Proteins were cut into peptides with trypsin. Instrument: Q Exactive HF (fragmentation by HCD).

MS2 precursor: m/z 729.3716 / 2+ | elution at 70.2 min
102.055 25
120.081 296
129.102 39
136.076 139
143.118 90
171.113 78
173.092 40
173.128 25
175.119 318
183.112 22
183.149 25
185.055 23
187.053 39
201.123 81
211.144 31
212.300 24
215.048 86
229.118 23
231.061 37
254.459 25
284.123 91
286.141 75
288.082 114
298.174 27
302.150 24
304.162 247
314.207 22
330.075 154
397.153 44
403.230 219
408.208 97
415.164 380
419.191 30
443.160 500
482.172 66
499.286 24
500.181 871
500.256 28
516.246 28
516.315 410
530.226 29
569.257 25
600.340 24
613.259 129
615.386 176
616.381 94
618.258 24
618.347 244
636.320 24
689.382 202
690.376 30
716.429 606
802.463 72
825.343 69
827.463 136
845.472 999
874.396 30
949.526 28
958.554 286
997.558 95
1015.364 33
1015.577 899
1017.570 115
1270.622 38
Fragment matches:
- 102.055: Imm-E
- 143.118: int. LG-CO
- 171.113: int. LG
- 173.128: int. TV-CO
- 175.119: y1
- 183.112: int. TV-H2O
- 187.053: a2
- 201.123: int. TV
- 215.048: b2
- 229.118: int. DL
- 286.141: int. DLG
- 304.162: y2
- 314.207: int. TVL
- 330.075: b3
- 403.230: y3
- 415.164: a4
- 443.160: b4
- 482.172: b5-H2O
- 499.286: y4-NH3
- 500.181: b5
- 516.315: y4
- 613.259: b6
- 615.386: y5
- 716.429: y6
- 825.343: b8-H2O
- 827.463: y7-H2O
- 845.472: y7
- 958.554: y8
- 997.558: y9-H2O
- 1015.577: y9
Best match: C[Pyro-carbamidomethyl]ADLGLETVLVER
Estimated confidence: 75%
Lower-ranked matches: another sequence or form (confidence 25%)